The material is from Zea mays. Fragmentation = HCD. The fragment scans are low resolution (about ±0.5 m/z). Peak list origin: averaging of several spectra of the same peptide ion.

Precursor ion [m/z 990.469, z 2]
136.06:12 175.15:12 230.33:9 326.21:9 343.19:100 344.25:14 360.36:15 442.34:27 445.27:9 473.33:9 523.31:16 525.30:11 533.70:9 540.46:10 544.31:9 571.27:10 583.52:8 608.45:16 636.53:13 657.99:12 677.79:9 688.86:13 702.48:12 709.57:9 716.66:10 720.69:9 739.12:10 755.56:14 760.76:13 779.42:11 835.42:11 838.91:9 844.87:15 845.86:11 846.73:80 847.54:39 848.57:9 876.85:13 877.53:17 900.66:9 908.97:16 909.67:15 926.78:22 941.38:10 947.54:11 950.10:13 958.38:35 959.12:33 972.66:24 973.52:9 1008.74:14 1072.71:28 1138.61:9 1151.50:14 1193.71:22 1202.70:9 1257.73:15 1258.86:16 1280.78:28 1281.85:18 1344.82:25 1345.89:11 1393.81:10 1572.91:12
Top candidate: YPM(+15.99)DLSGQGQNAM(+15.99)LVPAR
Match probability: 99%
Modified residues: oxidation on M3 and oxidation on M13
Formula: C83H134N24O28S2
Theoretical neutral mass: 1978.9241 Da
Intensity explained: 29%
Residues whose order the peaks leave open: P2-M3, G7-Q8, G9-A12, M13-L14, P16-A17
Fragment matches: 175.15: y1, 343.19: y3, 442.34: y4, 523.31: b4, 608.45: a5, 702.48: y6, 755.56: y7-H2O, 908.97: y17++, 947.54: b9-H2O, 1072.71: y10, 1257.73: y12, 1344.82: y13, 1345.89: y13 isotope, 1572.91: y15